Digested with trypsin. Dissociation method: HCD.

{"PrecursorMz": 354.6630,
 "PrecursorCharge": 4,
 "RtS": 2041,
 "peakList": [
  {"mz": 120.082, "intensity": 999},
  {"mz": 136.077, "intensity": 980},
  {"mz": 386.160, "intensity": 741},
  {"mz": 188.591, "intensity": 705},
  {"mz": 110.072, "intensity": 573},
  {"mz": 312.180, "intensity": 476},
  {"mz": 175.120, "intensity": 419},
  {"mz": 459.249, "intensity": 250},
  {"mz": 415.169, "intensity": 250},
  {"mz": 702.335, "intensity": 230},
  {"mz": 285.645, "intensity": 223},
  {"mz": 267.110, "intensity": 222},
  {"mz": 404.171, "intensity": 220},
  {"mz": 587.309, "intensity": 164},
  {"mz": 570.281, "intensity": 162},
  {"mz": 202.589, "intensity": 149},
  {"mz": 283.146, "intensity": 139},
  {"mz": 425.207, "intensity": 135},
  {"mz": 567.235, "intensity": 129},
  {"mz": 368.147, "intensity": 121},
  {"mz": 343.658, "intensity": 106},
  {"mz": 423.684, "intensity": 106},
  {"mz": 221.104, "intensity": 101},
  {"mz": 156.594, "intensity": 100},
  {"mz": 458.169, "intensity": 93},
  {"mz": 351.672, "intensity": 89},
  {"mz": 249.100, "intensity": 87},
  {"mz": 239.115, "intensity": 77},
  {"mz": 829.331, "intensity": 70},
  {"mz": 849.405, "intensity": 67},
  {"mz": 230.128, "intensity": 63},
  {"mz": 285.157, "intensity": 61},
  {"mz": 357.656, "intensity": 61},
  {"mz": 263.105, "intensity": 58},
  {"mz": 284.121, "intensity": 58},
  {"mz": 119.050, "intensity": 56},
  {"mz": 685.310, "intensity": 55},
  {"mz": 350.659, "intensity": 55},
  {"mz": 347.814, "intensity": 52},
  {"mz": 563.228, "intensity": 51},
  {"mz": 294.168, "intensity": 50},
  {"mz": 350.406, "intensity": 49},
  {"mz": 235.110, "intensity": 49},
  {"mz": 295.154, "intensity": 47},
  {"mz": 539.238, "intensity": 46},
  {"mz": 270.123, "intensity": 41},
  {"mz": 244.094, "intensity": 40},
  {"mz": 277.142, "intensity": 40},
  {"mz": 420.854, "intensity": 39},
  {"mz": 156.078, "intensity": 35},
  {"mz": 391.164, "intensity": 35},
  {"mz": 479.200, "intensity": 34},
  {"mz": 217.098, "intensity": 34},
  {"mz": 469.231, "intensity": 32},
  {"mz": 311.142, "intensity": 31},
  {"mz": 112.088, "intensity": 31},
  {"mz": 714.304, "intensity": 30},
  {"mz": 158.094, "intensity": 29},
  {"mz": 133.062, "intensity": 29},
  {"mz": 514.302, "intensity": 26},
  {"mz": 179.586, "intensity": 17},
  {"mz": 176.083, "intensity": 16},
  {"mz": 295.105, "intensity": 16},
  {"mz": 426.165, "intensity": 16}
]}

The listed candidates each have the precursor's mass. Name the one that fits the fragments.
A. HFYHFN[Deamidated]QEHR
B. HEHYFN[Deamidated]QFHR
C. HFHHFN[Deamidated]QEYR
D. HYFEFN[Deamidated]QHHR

B = HEHYFN[Deamidated]QFHR. For the b and y ions, the match counts are 3 for A, 20 for B, 1 for C and 3 for D.

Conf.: 99%
Matched peaks: 110.072 = Imm-H | 112.088 = Imm-R-17 | 120.082 = Imm-F | 136.077 = Imm-Y | 156.594 = y2^2 | 158.094 = y1-17 | 175.120 = y1 | 202.589 = b3^2 | 230.128 = y3^2 | 235.110 = internal FN[Deamidated]-28 | 239.115 = a2 | 244.094 = internal N[Deamidated]Q | 249.100 = b2-18 | 263.105 = internal FN[Deamidated] | 267.110 = b2 | 283.146 = internal YF-28 | 284.121 = b4^2 | 285.645 = y4-17^2 | 294.168 = y2-18 | 295.154 = y2-17 | 311.142 = internal YF | 312.180 = y2 | 350.406 = precursor-17^4 | 350.659 = precursor-17^4+i | 351.672 = y5^2 | 357.656 = b5^2 | 386.160 = b3-18 | 391.164 = internal FN[Deamidated]Q | 404.171 = b3 | 415.169 = b6^2 | 425.207 = y6^2 | 459.249 = y3 | 479.200 = b7^2 | 539.238 = a4 | 563.228 = internal HYFN[Deamidated] | 567.235 = b4 | 570.281 = y4-17 | 587.309 = y4 | 685.310 = y5-17 | 702.335 = y5 | 714.304 = b5 | 829.331 = b6 | 849.405 = y6